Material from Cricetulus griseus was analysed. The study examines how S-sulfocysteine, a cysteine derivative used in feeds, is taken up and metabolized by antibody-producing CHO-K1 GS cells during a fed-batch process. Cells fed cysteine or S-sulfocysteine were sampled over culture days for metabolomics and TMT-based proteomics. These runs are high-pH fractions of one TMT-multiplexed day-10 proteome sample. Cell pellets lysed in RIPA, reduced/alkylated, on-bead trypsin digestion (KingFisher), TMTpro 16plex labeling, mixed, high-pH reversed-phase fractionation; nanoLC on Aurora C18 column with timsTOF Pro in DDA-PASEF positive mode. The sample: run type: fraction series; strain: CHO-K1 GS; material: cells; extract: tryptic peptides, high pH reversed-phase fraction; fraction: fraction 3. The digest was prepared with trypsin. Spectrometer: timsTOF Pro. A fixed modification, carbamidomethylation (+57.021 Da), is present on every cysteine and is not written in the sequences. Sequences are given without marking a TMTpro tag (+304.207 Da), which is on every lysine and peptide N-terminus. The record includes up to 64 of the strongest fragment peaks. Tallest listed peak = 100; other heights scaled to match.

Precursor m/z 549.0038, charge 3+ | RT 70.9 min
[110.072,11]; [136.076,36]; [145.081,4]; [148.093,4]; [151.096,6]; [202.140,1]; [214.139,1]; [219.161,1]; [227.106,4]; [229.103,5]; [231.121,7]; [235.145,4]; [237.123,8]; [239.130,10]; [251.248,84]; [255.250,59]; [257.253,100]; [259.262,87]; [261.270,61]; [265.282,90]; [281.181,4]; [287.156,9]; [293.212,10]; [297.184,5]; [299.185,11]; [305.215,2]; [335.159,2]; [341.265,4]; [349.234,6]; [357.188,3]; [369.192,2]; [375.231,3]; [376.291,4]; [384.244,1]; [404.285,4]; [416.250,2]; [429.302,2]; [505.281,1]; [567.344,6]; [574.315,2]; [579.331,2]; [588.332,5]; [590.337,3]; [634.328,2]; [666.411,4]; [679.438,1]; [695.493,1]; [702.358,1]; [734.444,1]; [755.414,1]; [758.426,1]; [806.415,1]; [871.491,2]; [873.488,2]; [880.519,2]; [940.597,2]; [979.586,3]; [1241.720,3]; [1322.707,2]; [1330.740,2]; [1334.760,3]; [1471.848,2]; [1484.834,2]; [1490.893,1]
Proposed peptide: VYVVEGSKR
ID confidence: 90%
Other contenders: none found
Mods: only the fixed ones
Elemental formula: C62[13C]14H127N15[15N]4O20
Monoisotopic mass: 1643.9856 Da
Matched intensity: 9%
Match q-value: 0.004
Protein: CAAX prenyl protease (Zmpste24, G3HCM4)
Organism: Cricetulus griseus
Order not shown by the fragments: E5-R9
Assigned peaks: {"y5": 880.519, "y6": 979.586, "y8": 1241.720, "b1": 404.285, "b2": 567.344, "b3": 666.411, "y4-NH3": 734.444, "a1": 376.291, "imm(Y)": 136.076, "tag ion": 305.215}